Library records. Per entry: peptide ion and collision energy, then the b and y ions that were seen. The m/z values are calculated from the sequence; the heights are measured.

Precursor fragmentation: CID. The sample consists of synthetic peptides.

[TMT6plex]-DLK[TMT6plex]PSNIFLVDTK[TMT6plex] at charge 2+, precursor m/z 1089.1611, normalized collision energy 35
345.197(4%) "b1"
376.276(7%) "y1"
458.281(4%) "b2"
476.289(2%) "y6 2+"
477.323(50%) "y2"
557.337(10%) "b6 2+"
592.350(13%) "y3"
613.879(3%) "b7 2+"
687.413(7%) "b8 2+"
691.419(9%) "y4"
743.955(8%) "b9 2+"
793.490(2%) "b10 2+"
804.503(7%) "y5"
815.539(50%) "b3"
851.003(12%) "b11 2+"
860.524(8%) "y11 2+"
917.066(100%) "y12 2+"
951.571(11%) "y6"
999.624(1%) "b5"
1064.655(5%) "y7"
1113.667(6%) "b6"
1178.698(3%) "y8"
1226.751(8%) "b7"
1265.730(1%) "y9"
1362.783(60%) "y10"
1373.819(7%) "b8"
1486.903(7%) "b9"
1585.972(10%) "b10"
1700.999(33%) "b11"
1720.041(3%) "y11"
1802.046(3%) "b12"
1833.125(2%) "y12"

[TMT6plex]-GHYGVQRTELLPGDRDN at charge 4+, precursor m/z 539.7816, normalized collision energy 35
322.671(2%) "b4 2+"
337.149(51%) "y6 2+"
393.691(2%) "y7 2+"
419.889(7%) "b9 3+"
424.251(5%) "b2"
457.584(39%) "b10 3+"
495.279(57%) "b11 3+"
504.930(1%) "y13 3+"
514.754(3%) "y9 2+"
519.216(4%) "y4"
523.938(20%) "y14 3+"
527.630(35%) "b12 3+"
576.237(8%) "y5"
629.331(10%) "b9 2+"
637.013(2%) "b15 3+"
643.328(1%) "y11 2+"
673.290(52%) "y6"
675.355(5%) "b16 3+"
685.873(87%) "b10 2+"
707.358(1%) "y12 2+"
742.415(100%) "b11 2+"
743.404(24%) "b5"
785.403(4%) "y14 2+"
786.374(1%) "y7"

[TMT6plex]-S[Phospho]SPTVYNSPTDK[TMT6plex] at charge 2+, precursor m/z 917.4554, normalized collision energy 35
376.276(100%) "y1"
397.169(22%) "b1"
484.201(9%) "b2"
491.303(7%) "y2"
581.253(8%) "b3"
592.350(3%) "y3"
675.859(3%) "y10 2+"
682.301(3%) "b4"
689.403(64%) "y4"
719.375(2%) "y11 2+"
776.435(42%) "y5"
781.369(20%) "b5"
890.478(39%) "y6"
944.433(21%) "b6"
1053.541(86%) "y7"
1058.476(25%) "b7"
1145.508(6%) "b8"
1152.610(12%) "y8"
1242.561(2%) "b9"
1253.657(10%) "y9"
1343.608(5%) "b10"
1350.710(64%) "y10"
1437.742(46%) "y11"
1458.635(47%) "b11"

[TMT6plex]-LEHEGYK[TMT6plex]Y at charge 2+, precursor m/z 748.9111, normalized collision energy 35
343.254(27%) "b1"
398.214(1%) "b5 2+"
444.737(14%) "y5 2+"
472.297(67%) "b2"
513.266(6%) "y6 2+"
539.339(36%) "y2"
577.788(8%) "y7 2+"
609.356(36%) "b3"
658.374(100%) "b7 2+"
702.402(20%) "y3"
738.398(40%) "b4"
759.424(79%) "y4"
795.420(10%) "b5"
888.466(40%) "y5"
958.483(16%) "b6"
1025.525(73%) "y6"
1154.568(40%) "y7"

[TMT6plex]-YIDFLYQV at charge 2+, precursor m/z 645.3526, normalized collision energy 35
246.145(13%) "y2"
393.234(1%) "b1"
409.208(12%) "y3"
506.318(3%) "b2"
522.292(7%) "y4"
621.345(3%) "b3"
768.413(9%) "b4"
881.497(100%) "b5"
1044.560(58%) "b6"
1172.619(1%) "b7"

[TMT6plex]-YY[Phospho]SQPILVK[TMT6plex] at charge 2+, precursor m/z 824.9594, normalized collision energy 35
376.276(62%) "y1"
393.234(12%) "b1"
475.344(37%) "y2"
588.428(47%) "y3"
636.263(13%) "b2"
701.512(4%) "y4"
723.295(12%) "b3"
798.565(100%) "y5"
851.354(87%) "b4"
926.624(6%) "y6"
948.407(2%) "b5"
1013.656(12%) "y7"
1061.491(42%) "b6"
1174.575(38%) "b7"
1256.685(13%) "y8"
1273.643(56%) "b8"

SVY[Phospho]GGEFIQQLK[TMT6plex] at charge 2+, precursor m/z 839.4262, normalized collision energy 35
376.276(82%) "y1"
430.137(19%) "b3"
487.159(9%) "b4"
489.360(45%) "y2"
503.318(2%) "y6 2+"
544.180(4%) "b5"
567.840(2%) "y7 2+"
596.350(5%) "y8 2+"
617.418(45%) "y3"
624.861(2%) "y9 2+"
673.223(17%) "b6"
745.477(100%) "y4"
746.376(88%) "y10 2+"
795.910(19%) "y11 2+"
820.291(13%) "b7"
858.561(51%) "y5"
933.375(25%) "b8"
1005.629(38%) "y6"
1061.434(20%) "b9"
1134.672(11%) "y7"
1189.493(23%) "b10"
1191.693(13%) "y8"
1248.715(21%) "y9"
1302.577(37%) "b11"

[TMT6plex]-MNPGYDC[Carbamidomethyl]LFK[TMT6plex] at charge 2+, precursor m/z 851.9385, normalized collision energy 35
361.211(27%) "b1"
376.276(33%) "y1"
475.254(66%) "b2"
523.344(35%) "y2"
572.306(5%) "b3"
614.815(12%) "y8 2+"
629.328(10%) "b4"
636.428(11%) "y3"
671.837(4%) "y9 2+"
792.391(13%) "b5"
796.459(100%) "y4"
907.418(85%) "b6"
911.486(25%) "y5"
1067.449(8%) "b7"
1074.549(14%) "y6"
1131.571(14%) "y7"
1180.533(12%) "b8"
1228.623(95%) "y8"
1327.601(17%) "b9"
1342.666(27%) "y9"

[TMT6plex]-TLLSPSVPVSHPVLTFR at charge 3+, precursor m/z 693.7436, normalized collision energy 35
322.187(1%) "y2"
331.218(2%) "b1"
366.724(3%) "y6 2+"
423.235(5%) "y3"
435.253(11%) "y7 2+"
444.302(6%) "b2"
478.769(11%) "y8 2+"
528.303(4%) "y9 2+"
536.319(8%) "y4"
557.386(13%) "b3"
576.830(100%) "y10 2+"
626.364(23%) "y11 2+"
635.388(8%) "y5"
644.418(35%) "b4"
669.880(4%) "y12 2+"
674.395(24%) "b11 2+"
718.406(8%) "y13 2+"
722.922(4%) "b12 2+"
732.440(90%) "y6"
741.471(1%) "b5"
761.922(9%) "y14 2+"
772.456(4%) "b13 2+"
818.464(5%) "y15 2+"
828.503(21%) "b6"
828.998(10%) "b14 2+"
869.499(21%) "y7"
875.007(5%) "y16 2+"
879.522(3%) "b15 2+"
927.571(65%) "b7"
953.056(14%) "b16 2+"
956.531(19%) "y8"
1055.600(6%) "y9"
1123.692(7%) "b9"
1152.652(43%) "y10"
1210.724(6%) "b10"

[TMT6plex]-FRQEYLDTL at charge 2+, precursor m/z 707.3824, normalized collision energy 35
395.724(5%) "b4 2+"
477.256(4%) "b5 2+"
533.340(5%) "b2"
591.311(100%) "b7 2+"
641.835(29%) "b8 2+"
790.441(2%) "b4"
953.504(2%) "b5"
1066.588(2%) "b6"
1181.615(2%) "b7"

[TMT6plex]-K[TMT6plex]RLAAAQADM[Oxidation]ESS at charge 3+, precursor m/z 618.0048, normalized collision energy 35
193.082(5%) "y2"
464.329(3%) "b4 2+"
469.160(5%) "y4"
499.847(5%) "b5 2+"
535.366(10%) "b6 2+"
587.428(3%) "b1"
599.395(32%) "b7 2+"
634.914(24%) "b8 2+"
692.427(100%) "b9 2+"
765.945(41%) "b10 2+"
830.466(84%) "b11 2+"
873.982(8%) "b12 2+"